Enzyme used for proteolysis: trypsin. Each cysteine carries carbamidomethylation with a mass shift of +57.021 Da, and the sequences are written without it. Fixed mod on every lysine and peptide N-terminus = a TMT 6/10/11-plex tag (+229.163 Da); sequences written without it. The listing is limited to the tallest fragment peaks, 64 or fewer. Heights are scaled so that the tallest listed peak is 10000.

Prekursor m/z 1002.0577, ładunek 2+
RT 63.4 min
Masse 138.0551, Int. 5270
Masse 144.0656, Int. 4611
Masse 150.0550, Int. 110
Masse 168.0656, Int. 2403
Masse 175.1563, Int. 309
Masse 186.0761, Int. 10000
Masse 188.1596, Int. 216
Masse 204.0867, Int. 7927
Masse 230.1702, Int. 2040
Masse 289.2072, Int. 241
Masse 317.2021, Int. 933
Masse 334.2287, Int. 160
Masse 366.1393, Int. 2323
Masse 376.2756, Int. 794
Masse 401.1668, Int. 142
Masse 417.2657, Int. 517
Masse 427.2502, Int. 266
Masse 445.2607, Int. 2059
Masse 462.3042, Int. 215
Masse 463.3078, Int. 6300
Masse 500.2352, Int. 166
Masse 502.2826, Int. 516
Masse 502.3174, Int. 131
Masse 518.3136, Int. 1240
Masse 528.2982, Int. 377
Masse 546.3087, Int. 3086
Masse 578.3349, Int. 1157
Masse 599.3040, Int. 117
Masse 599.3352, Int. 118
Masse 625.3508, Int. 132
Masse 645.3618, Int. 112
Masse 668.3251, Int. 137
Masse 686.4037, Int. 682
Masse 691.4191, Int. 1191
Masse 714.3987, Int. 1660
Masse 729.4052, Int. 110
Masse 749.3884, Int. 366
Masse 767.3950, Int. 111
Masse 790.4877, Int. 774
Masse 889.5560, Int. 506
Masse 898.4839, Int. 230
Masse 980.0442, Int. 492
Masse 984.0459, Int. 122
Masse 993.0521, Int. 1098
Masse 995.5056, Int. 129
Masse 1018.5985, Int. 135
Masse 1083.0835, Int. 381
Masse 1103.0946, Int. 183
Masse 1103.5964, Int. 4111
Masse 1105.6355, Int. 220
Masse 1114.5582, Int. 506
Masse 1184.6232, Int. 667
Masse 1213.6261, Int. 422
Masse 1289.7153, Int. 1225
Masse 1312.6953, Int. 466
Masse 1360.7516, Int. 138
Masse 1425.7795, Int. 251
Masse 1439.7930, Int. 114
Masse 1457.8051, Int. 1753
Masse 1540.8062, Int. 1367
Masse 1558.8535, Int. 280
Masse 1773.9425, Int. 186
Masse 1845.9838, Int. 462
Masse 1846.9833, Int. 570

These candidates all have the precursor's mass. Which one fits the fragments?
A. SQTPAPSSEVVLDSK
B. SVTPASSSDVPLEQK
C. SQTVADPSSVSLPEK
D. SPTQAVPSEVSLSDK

A = SQTPAPSSEVVLDSK. The b and y ions that match come to 24 for A, 2 for B, 7 for C and 10 for D.

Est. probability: 0.99
Marked peaks: 230.1702 tag ion, 289.2072 a1, 317.2021 b1, 376.2756 y1, 401.1668 int. PSSE, 417.2657 a2, 427.2502 b2-H2O, 445.2607 b2, 463.3078 y2, 500.2352 int. PSSEV, 518.3136 a3, 528.2982 b3-H2O, 546.3087 b3, 578.3349 y3, 599.3040 int. PSSEVV, 625.3508 b4-H2O, 645.3618 y10^2+, 686.4037 a5, 691.4191 y4, 714.3987 b5, 729.4052 y12^2+, 790.4877 y5, 889.5560 y6, 898.4839 b7, 993.0521 p-H2O^2+, 1018.5985 y7, 1105.6355 y8, 1114.5582 b9, 1213.6261 b10, 1289.7153 y10, 1312.6953 b11, 1360.7516 y11, 1425.7795 b12, 1439.7930 y12-H2O, 1457.8051 y12, 1540.8062 b13, 1558.8535 y13